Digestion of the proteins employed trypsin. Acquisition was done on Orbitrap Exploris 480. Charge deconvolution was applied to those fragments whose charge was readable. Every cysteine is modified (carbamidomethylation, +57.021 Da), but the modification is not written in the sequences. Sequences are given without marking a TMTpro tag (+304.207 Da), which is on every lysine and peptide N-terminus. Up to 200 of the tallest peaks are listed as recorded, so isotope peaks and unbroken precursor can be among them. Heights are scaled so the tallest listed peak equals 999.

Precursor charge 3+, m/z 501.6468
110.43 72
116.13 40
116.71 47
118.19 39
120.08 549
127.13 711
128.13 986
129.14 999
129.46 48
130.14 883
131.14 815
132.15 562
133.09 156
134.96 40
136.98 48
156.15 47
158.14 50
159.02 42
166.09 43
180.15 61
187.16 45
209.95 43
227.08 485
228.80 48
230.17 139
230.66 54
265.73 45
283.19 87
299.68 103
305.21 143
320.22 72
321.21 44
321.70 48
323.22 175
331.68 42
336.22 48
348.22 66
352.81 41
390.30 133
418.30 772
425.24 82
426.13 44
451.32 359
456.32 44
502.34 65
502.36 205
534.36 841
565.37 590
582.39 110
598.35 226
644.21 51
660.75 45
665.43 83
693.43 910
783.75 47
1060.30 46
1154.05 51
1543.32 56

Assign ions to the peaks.
451.32 -> y1 +K; 598.35 -> y2 +M(ox); 299.68 -> y2++; 418.30 -> b1 +L; 565.37 -> b2 +F; 693.43 -> b3 +Q; 534.36 -> y2-CH4SO; 390.30 -> a1; 665.43 -> a3; 120.08 -> F immonium; 305.21 -> cleaved tag; 127.13 -> reporter ion; 128.13 -> reporter ion; 129.14 -> reporter ion; 130.14 -> reporter ion; 131.14 -> reporter ion; 132.15 -> reporter ion

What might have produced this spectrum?
LFQLVM(ox)K (95%)

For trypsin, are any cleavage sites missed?
Missed cleavages: none.

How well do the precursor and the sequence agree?
Referenced to the computed m/z of 501.6469, the error is -0.1 ppm.